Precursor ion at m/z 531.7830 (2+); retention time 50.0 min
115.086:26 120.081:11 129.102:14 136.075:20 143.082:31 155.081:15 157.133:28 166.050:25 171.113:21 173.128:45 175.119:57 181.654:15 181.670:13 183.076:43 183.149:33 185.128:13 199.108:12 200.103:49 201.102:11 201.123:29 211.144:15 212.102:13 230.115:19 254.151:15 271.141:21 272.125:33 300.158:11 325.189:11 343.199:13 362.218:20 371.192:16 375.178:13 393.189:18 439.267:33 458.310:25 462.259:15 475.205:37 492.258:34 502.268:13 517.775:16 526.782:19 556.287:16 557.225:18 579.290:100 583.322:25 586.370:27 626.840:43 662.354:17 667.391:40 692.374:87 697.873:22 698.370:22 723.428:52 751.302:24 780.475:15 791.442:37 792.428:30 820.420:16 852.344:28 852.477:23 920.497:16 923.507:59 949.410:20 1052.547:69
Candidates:
* AAEVISGPYR (0.99)
Mods: none | Monoisotopic mass: 1061.5506 Da | Precursor error: +0.8 ppm | Explained intensity: 27% | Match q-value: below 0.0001 | Organism: Mycobacterium tuberculosis
Ions assigned: 115.086 = a2 | 136.075 = immonium Y | 143.082 = b2 | 175.119 = y1 | 272.125 = b3 | 300.158 = int(AEV) | 343.199 = a4 | 371.192 = b4 | 492.258 = y4 | 579.290 = y5 | 692.374 = y6 | 791.442 = y7
Another precursor seems to contribute: AQAASLEAEHQAIVR, 3+, precursor 531.95. Ions: 200.103 = b2 | 271.141 = b3 | 458.310 = y4 | 586.370 = y5 | 723.428 = y6 | 923.507 = y8 | 1052.547 = y9

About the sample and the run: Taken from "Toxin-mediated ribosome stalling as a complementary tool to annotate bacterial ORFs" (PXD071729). The sample was taken from Mycobacterium tuberculosis H37Rv. Digestion enzyme: trypsin. The mass spectrometer used for acquisition was Orbitrap Eclipse.